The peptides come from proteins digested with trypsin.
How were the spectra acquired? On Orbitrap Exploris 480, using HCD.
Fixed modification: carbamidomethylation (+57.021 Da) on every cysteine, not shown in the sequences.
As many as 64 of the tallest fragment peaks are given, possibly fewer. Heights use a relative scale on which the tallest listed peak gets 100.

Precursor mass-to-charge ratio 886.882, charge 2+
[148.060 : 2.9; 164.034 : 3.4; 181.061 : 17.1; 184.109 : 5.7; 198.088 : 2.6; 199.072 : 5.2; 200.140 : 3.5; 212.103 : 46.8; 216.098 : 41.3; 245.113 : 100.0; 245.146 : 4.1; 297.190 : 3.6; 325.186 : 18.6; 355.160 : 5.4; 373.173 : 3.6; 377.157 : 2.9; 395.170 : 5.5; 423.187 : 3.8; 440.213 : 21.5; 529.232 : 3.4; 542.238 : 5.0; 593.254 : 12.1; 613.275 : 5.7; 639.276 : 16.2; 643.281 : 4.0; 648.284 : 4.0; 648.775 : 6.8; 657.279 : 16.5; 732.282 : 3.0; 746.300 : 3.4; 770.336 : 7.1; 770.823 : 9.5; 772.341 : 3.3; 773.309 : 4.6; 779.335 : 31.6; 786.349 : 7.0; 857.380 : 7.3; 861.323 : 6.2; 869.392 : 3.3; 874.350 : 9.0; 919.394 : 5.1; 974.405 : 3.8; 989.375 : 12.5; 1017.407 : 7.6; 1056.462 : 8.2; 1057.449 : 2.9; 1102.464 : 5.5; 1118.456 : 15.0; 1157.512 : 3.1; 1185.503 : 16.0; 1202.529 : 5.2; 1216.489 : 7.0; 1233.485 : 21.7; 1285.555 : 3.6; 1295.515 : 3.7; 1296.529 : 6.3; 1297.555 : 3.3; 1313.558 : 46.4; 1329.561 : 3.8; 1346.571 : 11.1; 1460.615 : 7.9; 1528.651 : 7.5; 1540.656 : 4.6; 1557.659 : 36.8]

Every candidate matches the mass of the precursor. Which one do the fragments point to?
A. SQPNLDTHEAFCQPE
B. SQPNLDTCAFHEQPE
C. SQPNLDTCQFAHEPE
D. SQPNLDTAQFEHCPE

Option: B; peptide: SQPNLDTCAFHEQPE. b and y ion matches: 12 for A, 15 for B, 12 for C and 11 for D.

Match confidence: 99%
Ion assignments: 148.06 [y1], 184.11 [int PN-CO], 198.09 [b2-H2O], 199.07 [b2-NH3], 212.10 [int PN], 216.10 [b2], 245.11 [y2], 325.19 [int PNL], 355.16 [y3-H2O], 373.17 [y3], 377.16 [int HEQ-H2O], 395.17 [int HEQ], 440.21 [int PNLD], 542.24 [int FHEQ], 639.28 [y5], 770.34 [y13-H2O²⁺], 770.82 [y13-NH3²⁺], 779.34 [y13²⁺], 786.35 [y6], 857.38 [y7], 1017.41 [y8], 1118.46 [y9], 1233.49 [y10], 1346.57 [y11], 1460.62 [y12], 1528.65 [b13], 1557.66 [y13]